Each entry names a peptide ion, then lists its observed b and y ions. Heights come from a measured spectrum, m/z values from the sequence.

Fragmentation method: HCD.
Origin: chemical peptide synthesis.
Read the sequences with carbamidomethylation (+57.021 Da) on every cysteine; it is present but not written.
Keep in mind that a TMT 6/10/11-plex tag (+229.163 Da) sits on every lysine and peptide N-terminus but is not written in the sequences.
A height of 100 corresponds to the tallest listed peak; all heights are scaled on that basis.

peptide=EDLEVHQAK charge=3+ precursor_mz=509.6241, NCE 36
[
356.719 : 28% (y4^2)
359.213 : 2% (b1)
376.276 : 30% (y1)
406.253 : 2% (y5^2)
447.313 : 63% (y2)
474.240 : 26% (b2)
476.750 : 12% (b6^2)
540.780 : 12% (b7^2)
575.371 : 63% (y3)
587.324 : 20% (b3)
712.430 : 12% (y4)
716.366 : 100% (b4)
815.435 : 63% (b5)
952.494 : 5% (b6)
]

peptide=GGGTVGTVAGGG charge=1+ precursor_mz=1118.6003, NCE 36
[
133.061 : 2% (y2)
190.082 : 2% (y3)
261.119 : 3% (y4)
287.192 : 14% (b1)
344.213 : 11% (b2)
401.235 : 21% (b3)
502.282 : 100% (b4)
601.351 : 52% (b5)
658.372 : 60% (b6)
759.420 : 92% (b7)
858.488 : 39% (b8)
929.525 : 23% (b9)
986.547 : 9% (b10)
1043.568 : 3% (b11)
]

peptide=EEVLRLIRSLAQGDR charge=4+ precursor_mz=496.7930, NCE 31
[
175.119 : 89% (y1)
238.117 : 3% (y4^2)
273.635 : 3% (y5^2)
290.146 : 1% (y2)
347.167 : 16% (y3)
359.213 : 6% (b1)
413.598 : 26% (b8^3)
428.758 : 20% (b5^2)
428.921 : 4% (y11^3)
442.608 : 10% (b9^3)
451.744 : 4% (y8^2)
466.616 : 3% (y12^3)
475.226 : 18% (y4)
480.303 : 3% (b10^3)
485.300 : 4% (b6^2)
488.255 : 21% (b2)
499.639 : 48% (y13^3)
503.982 : 4% (b11^3)
508.286 : 8% (y9^2)
541.842 : 4% (b7^2)
542.653 : 10% (y14^3)
546.263 : 14% (y5)
546.668 : 7% (b12^3)
564.828 : 18% (y10^2)
565.675 : 4% (b13^3)
587.324 : 15% (b3)
604.018 : 100% (b14^3)
700.408 : 2% (b4)
]

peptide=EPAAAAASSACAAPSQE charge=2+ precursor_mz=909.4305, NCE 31
[
276.119 : 14% (y2)
359.213 : 8% (b1)
363.151 : 10% (y3)
460.204 : 100% (y4)
527.303 : 3% (b3)
531.241 : 13% (y5)
598.340 : 6% (b4)
602.278 : 1% (y6)
669.377 : 9% (b5)
740.414 : 11% (b6)
811.451 : 13% (b7)
898.483 : 7% (b8)
985.515 : 4% (b9)
1056.552 : 7% (b10)
1216.583 : 8% (b11)
1287.620 : 17% (b12)
1358.657 : 32% (b13)
]

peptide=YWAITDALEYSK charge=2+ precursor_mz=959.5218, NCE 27
[
376.276 : 35% (y1)
393.234 : 100% (b1)
463.308 : 45% (y2)
579.313 : 57% (b2)
626.371 : 54% (y3)
650.350 : 68% (b3)
755.414 : 30% (y4)
763.434 : 72% (b4)
864.482 : 20% (b5)
868.498 : 22% (y5)
939.535 : 75% (y6)
979.509 : 66% (b6)
1050.546 : 17% (b7)
1054.562 : 18% (y7)
1155.609 : 37% (y8)
1163.630 : 11% (b8)
1268.694 : 19% (y9)
1292.672 : 12% (b9)
1339.731 : 18% (y10)
1455.736 : 5% (b10)
1525.810 : 12% (y11)
]

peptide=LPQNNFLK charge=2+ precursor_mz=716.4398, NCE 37
[
343.254 : 100% (b1)
376.276 : 59% (y1)
440.307 : 3% (b2)
489.360 : 31% (y2)
545.316 : 19% (y7^2)
568.366 : 5% (b3)
636.428 : 18% (y3)
682.409 : 5% (b4)
750.471 : 15% (y4)
796.451 : 9% (b5)
864.514 : 25% (y5)
943.520 : 8% (b6)
992.573 : 6% (y6)
1056.604 : 5% (b7)
1089.625 : 85% (y7)
]

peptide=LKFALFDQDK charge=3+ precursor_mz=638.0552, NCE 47
[
343.254 : 36% (b1)
350.760 : 45% (b2^2)
376.276 : 100% (y1)
424.294 : 64% (b3^2)
459.812 : 65% (b4^2)
491.303 : 22% (y2)
516.354 : 16% (b5^2)
589.889 : 3% (b6^2)
619.361 : 24% (y3)
647.402 : 14% (b7^2)
700.512 : 16% (b2)
734.388 : 13% (y4)
847.581 : 14% (b3)
881.457 : 10% (y5)
918.618 : 10% (b4)
994.541 : 4% (y6)
1031.702 : 3% (b5)
1065.578 : 4% (y7)
1212.646 : 2% (y8)
1293.797 : 2% (b7)
]

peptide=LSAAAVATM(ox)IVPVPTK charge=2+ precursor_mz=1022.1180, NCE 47
[
343.254 : 43% (b1)
376.276 : 48% (y1)
430.286 : 53% (b2)
477.323 : 14% (y2)
501.323 : 60% (b3)
572.361 : 91% (b4)
574.376 : 88% (y3)
643.398 : 100% (b5)
673.445 : 4% (y4)
742.466 : 37% (b6)
770.497 : 10% (y5)
813.503 : 20% (b7)
914.551 : 9% (b8)
]

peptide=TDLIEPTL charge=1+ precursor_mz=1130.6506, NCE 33
[
233.150 : 4% (y2)
330.202 : 7% (y3)
331.218 : 9% (b1)
446.245 : 80% (b2)
459.245 : 1% (y4)
559.329 : 80% (b3)
672.413 : 71% (b4)
801.456 : 100% (b5)
898.508 : 4% (b6)
999.556 : 3% (b7)
]

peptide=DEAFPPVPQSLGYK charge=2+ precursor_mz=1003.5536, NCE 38
[
345.197 : 55% (b1)
376.276 : 36% (y1)
474.240 : 95% (b2)
511.298 : 4% (y7^2)
539.339 : 14% (y2)
545.277 : 100% (b3)
596.361 : 32% (y3)
657.885 : 11% (y10^2)
692.345 : 60% (b4)
709.445 : 11% (y4)
789.398 : 10% (b5)
796.477 : 17% (y5)
886.451 : 2% (b6)
924.535 : 3% (y6)
985.519 : 5% (b7)
1021.588 : 41% (y7)
1120.656 : 3% (y8)
1217.709 : 4% (y9)
1314.762 : 12% (y10)
]

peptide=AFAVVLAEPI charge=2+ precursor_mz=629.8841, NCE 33
[
132.102 : 4% (y1)
229.155 : 100% (y2)
301.207 : 2% (b1)
448.276 : 3% (b2)
519.313 : 9% (b3)
618.381 : 28% (b4)
717.450 : 50% (b5)
830.534 : 23% (b6)
901.571 : 23% (b7)
1030.613 : 25% (b8)
]

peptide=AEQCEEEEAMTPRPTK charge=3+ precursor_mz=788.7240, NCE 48
[
287.692 : 2% (y3^2)
301.207 : 62% (b1)
376.276 : 48% (y1)
414.269 : 7% (y5^2)
430.250 : 74% (b2)
464.793 : 1% (y6^2)
477.323 : 21% (y2)
530.313 : 16% (y7^2)
558.308 : 53% (b3)
565.831 : 5% (y8^2)
574.376 : 100% (y3)
630.353 : 2% (y9^2)
718.339 : 24% (b4)
827.530 : 8% (y5)
847.382 : 28% (b5)
928.578 : 2% (y6)
976.424 : 20% (b6)
1059.618 : 1% (y7)
1105.467 : 16% (b7)
1130.655 : 5% (y8)
1234.510 : 12% (b8)
1259.698 : 2% (y9)
1305.547 : 5% (b9)
1388.740 : 3% (y10)
1517.783 : 1% (y11)
]